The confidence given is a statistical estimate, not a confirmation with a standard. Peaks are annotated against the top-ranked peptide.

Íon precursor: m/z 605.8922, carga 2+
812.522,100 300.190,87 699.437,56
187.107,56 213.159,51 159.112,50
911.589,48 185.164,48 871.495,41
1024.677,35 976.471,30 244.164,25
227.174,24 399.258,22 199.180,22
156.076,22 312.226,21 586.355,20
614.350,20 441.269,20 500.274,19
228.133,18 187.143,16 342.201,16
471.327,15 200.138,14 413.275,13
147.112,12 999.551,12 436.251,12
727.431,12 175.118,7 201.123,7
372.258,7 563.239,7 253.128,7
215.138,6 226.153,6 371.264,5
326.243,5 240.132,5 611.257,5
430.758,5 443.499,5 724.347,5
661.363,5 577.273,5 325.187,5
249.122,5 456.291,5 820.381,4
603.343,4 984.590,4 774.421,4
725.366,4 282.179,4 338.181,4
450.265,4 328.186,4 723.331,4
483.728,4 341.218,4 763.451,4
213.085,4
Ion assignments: 147.112: y1; 244.164: y2; 372.258: y3; 471.327: y4; 586.355: y5; 699.437: y6; 812.522: y7; 911.589: y8; 1024.677: y9; 187.107: b2; 300.190: b3; 399.258: b4; 226.153: y2-H2O; 341.218: y6-H2O²⁺; 282.179: b3-H2O; 159.112: a2; 371.264: a4; 185.164: internal-VL-CO; 199.180: internal-II-CO; 213.159: internal-VL; 227.174: internal-II; 312.226: internal-VLV; 326.243: internal-LVI; 328.186: internal-IDV; 342.201: internal-IID; 441.269: internal-VIID
Proposed peptide: SVLVIIDVKPK
Chance of being right: 99%
Alternatives: nothing close
PTMs: none | Calculated monoisotopic mass: 1209.7697 Da | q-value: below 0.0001 | Protein match: 26S proteasome non-ATPase regulatory subunit 7 (PSMD7, P51665) | Organism: Homo sapiens | Order not shown by the fragments: S1-V2

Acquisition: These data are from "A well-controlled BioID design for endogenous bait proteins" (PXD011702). Organism: Homo sapiens. The sample: strain: HCT116; material: cells; treatment: doxorubicin and biotin; dose: doxorubicin 1 µM; biotin 50 µM; time: 24 h; medium: McCoy's 5A with dialyzed FBS; extract: streptavidin enrichment of biotinylated proteins. Proteolysis: trypsin. For these measurements the instrument was Q Exactive. Note that fragments of known charge are reported as if singly charged.